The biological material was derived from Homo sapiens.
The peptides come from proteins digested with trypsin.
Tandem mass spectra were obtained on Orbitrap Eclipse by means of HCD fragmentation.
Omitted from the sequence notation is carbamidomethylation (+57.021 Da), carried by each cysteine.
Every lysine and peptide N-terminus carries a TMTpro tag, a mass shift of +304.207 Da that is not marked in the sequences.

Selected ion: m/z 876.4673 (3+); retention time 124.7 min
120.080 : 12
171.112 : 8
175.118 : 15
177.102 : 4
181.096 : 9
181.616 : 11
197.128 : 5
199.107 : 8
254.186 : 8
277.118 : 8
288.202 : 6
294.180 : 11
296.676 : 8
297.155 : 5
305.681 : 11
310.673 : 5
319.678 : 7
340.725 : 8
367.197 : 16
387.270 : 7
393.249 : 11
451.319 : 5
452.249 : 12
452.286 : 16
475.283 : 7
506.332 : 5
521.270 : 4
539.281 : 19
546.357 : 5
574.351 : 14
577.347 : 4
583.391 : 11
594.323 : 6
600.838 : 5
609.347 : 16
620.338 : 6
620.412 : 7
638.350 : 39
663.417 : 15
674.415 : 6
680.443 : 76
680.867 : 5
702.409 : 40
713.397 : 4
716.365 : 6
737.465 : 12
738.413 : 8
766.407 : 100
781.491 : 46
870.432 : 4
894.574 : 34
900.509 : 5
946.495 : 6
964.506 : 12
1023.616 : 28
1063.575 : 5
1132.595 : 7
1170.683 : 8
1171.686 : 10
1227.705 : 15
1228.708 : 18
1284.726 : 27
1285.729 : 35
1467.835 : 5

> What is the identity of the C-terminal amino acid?
It is arginine (R).

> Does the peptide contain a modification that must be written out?
Yes. To be listed: oxidation on M1 and phosphorylation on S8.

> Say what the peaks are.
| m/z | ion |
|---|---|
| 175.118 | y1 +R |
| 288.202 | y2 +L |
| 387.270 | y3 +V |
| 583.391 | y5 +PV |
| 680.443 | y6 +P |
| 340.725 | y6^2 |
| 781.491 | y7 +T |
| 894.574 | y8 +I |
| 1023.616 | y9 +E |
| 1170.683 | y10 +F |
| 1227.705 | y11 +G |
| 1284.726 | y12 +G |
| 452.249 | b1 +M(ox) |
| 539.281 | b2 +S |
| 638.350 | b3 +V |
| 766.407 | b4 +Q |
| 964.506 | b6 +PT |
| 1063.575 | b7 +V |
| 663.417 | y6-NH3 |
| 475.283 | b2-CH4SO |
| 521.270 | b2-H2O |
| 574.351 | b3-CH4SO |
| 620.338 | b3-H2O |
| 702.409 | b4-CH4SO |
| 900.509 | b6-CH4SO |
| 946.495 | b6-H2O |
| 1132.595 | b8-H3PO4 |
| 738.413 | a4 |
| 171.112 | int. LG |
| 181.096 | int. PT-H2O |
| 197.128 | int. PV |
| 199.107 | int. PT |
| 277.118 | int. FE |
| 294.180 | int. PPV |
| 393.249 | int. PPVV |
| 506.332 | int. PPVVL |
| 120.080 | immonium F |
| 1171.686 | y10 13C |
| 1228.708 | y11 13C |
| 1285.729 | y12 13C |

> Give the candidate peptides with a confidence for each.
* M(ox)SVQPTVS(ph)LGGFEITPPVVLR [confident, 99%]

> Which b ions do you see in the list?
b1, b2, b3, b4, b6 and b7.

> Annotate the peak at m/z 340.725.
m/z 340.725 corresponds to y6^2, i.e. the last 6 residues (PPVVLR), charge 2+.

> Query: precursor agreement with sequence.
From the calculated m/z, 876.4661, an error of +1.3 ppm follows.

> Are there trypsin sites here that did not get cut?
No site was missed.